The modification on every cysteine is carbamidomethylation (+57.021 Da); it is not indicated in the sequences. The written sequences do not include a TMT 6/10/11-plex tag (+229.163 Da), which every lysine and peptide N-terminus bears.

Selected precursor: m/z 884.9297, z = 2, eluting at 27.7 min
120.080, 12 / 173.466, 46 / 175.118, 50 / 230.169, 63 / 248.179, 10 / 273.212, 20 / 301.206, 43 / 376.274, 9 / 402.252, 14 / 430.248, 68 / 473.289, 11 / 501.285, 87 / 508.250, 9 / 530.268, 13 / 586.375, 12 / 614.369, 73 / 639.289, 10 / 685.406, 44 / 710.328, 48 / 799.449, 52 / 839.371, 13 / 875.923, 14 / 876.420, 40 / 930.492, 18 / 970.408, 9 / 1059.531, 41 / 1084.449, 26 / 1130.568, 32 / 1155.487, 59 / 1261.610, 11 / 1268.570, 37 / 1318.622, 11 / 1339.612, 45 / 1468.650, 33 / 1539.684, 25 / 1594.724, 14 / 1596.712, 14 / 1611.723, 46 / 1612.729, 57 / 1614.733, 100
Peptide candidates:
1. AEAIANMEAMGFER (confidence 99%)
Elemental formula: C72[13C]4H122N19[15N]O24S2; Theoretical neutral mass: 1767.8487 Da; Share of listed intensity explained: 75%; Bonds covered: 12 of 13; Source protein: UV excision repair protein RAD23 (CTHT_0025730, G0S673); Residues: 149-162; Taxon: Chaetomium thermophilum; Order taken from the database: F12-E13
Peaks accounted for: 175.118: y1 | 508.250: y4 | 639.289: y5 | 710.328: y6 | 839.371: y7 | 970.408: y8 | 1084.449: y9 | 1155.487: y10 | 1268.570: y11 | 1339.612: y12 | 1468.650: y13 | 301.206: b1 | 430.248: b2 | 501.285: b3 | 614.369: b4 | 685.406: b5 | 799.449: b6 | 930.492: b7 | 1059.531: b8 | 1130.568: b9 | 1261.610: b10 | 1318.622: b11 | 273.212: a1 | 402.252: a2 | 473.289: a3 | 586.375: a4 | 875.923: prec-H2O 2+ | 876.420: prec-NH3 2+ | 120.080: immonium F | 230.169: tag ion

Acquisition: Derived from Thermochaetoides thermophila. Experimental condition: strain: CGMCC 3.17990; material: mycelium; medium: CCM medium; time: 3 days growth; temperature: 30, 50 and 55 °C mixed in one TMT set; fraction: 14. Peptides were generated by digestion with trypsin. The spectra come from Q Exactive Plus, and fragmentation was by HCD.